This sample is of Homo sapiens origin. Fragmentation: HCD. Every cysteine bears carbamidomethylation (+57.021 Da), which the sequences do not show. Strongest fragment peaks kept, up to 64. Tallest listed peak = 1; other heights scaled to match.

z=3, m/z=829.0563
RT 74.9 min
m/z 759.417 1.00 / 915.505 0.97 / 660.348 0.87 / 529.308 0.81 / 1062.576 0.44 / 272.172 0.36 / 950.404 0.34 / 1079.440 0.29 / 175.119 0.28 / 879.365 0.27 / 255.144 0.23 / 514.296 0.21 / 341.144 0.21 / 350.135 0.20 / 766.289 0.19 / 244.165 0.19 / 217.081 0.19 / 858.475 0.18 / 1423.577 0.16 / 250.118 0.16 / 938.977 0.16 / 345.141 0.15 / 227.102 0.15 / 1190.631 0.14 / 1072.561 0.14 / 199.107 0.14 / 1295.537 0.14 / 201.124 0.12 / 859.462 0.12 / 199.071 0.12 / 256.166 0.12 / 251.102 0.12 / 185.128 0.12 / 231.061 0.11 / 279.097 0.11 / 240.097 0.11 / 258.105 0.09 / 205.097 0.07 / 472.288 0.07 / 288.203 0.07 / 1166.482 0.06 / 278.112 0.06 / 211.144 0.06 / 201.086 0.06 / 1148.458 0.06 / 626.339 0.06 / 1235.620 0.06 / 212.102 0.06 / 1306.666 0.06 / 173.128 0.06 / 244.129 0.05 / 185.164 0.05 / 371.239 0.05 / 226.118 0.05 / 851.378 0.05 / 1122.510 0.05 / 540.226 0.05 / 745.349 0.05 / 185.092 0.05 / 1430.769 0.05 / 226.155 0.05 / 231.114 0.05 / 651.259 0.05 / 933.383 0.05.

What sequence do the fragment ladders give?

The precursor, m/z 829.0563 with charge state 3+, has neutral mass 2484.147 Da.

Take water plus a proton (19.018) as the start and read the y series from the C-terminus:
y1 175.119: +156.101 = R
y2 272.172: +97.053 = P
y3 371.239: +99.067 = V
y4 472.288: +101.049 = T
y5 529.308: +57.020 = G
y6 660.348: +131.040 = M
y7 759.417: +99.069 = V
y8 858.475: +99.058 = V
y9 915.505: +57.030 = G
y10 1062.576: +147.071 = F
y11 1190.631: +128.055 = Q
Mass difference, last y ion to MH+: 1294.52 = an unassigned stretch

The b-ion series, read from the N-terminus, with a start of 1.007 (one proton):
b2 244.129: +243.122 = a gap that could be D + K, or R + S
b ion 651.259: +407.130 = an unassigned stretch
b ion 766.289: +115.030 = D
b ion 879.365: +113.076 = L/I
b ion 950.404: +71.039 = A
b ion 1079.440: +129.036 = E
b ion 1166.482: +87.042 = S
b ion 1295.537: +129.055 = E
b ion 1423.577: +128.040 = Q

These steps get as far as <gap 243.122><gap 407.130>DLAESEQFGVVMGTVPR, leaving the gaps open. Any L could be I.

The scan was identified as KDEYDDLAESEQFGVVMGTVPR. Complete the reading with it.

The gap of 243.122 is KD, calculated 243.122.
The gap of 407.130 is EYD, calculated 407.133.
Total: 2484.148 Da calculated, 2484.147 Da from the precursor.

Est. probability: 0.99
Peaks accounted for:
| m/z | ion |
|---|---|
| 175.119 | y1 |
| 272.172 | y2 |
| 371.239 | y3 |
| 472.288 | y4 |
| 529.308 | y5 |
| 660.348 | y6 |
| 759.417 | y7 |
| 858.475 | y8 |
| 915.505 | y9 |
| 1062.576 | y10 |
| 1190.631 | y11 |
| 244.129 | b2 |
| 651.259 | b5 |
| 766.289 | b6 |
| 879.365 | b7 |
| 950.404 | b8 |
| 1079.440 | b9 |
| 540.226 | b9^2 |
| 1166.482 | b10 |
| 1295.537 | b11 |
| 1423.577 | b12 |
| 255.144 | y2-NH3 |
| 226.118 | b2-H2O |
| 227.102 | b2-NH3 |
| 933.383 | b8-NH3 |
| 1148.458 | b10-H2O |
| 851.378 | a7 |
| 173.128 | internal TV-CO |
| 185.128 | internal LA |
| 199.071 | internal ES-H2O |
| 201.086 | internal AE |
| 201.124 | internal TV |
| 205.097 | internal FG |
| 217.081 | internal ES |
| 231.061 | internal DD |
| 231.114 | internal VM |
| 251.102 | internal YD-CO |
| 256.166 | internal GVV |
| 279.097 | internal YD |
| 345.141 | internal SEQ |